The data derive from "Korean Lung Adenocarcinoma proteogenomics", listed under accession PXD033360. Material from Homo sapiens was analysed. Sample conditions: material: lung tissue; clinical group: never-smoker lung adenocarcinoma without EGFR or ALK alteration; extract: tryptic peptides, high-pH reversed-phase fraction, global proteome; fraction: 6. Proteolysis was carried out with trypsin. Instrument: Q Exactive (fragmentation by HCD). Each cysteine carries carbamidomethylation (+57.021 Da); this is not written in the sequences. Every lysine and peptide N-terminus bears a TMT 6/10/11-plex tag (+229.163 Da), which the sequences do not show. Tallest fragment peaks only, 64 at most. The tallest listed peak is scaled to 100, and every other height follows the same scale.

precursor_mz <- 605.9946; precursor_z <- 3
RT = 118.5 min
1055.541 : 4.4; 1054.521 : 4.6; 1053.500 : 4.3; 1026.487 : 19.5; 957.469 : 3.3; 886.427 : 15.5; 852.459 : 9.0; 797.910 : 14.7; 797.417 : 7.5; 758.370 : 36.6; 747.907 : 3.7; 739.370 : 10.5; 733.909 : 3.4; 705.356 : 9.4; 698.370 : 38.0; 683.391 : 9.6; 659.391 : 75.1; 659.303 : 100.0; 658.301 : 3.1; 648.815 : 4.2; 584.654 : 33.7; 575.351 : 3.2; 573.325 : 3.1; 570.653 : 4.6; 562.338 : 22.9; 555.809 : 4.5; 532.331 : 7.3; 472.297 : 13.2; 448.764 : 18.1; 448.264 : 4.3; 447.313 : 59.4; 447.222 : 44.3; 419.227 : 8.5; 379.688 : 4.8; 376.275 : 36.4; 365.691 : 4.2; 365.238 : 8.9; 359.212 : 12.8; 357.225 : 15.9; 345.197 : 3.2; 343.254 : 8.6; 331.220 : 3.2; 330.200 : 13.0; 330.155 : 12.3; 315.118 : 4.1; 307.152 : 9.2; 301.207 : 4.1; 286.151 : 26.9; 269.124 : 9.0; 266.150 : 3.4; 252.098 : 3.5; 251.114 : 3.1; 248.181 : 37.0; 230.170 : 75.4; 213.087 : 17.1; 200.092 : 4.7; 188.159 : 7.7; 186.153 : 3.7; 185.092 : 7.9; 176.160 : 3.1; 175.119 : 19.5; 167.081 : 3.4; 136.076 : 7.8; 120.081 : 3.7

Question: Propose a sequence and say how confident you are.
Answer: GCPDVQASLPDAK
Assignment confidence: 0.99

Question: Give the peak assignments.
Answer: b4 at 659.30; intact tag at 230.17; y4 at 659.39; y2 at 447.31; b2 at 447.22; b5 at 758.37; y1 at 376.28; y3 at 562.34; b8-H2O at 1026.49; internal PD at 213.09; b6 at 886.43; y4++ at 330.20; a2 at 419.23; internal PD-CO at 185.09; b7 at 957.47

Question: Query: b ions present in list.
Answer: b2, b4, b5, b6 and b7.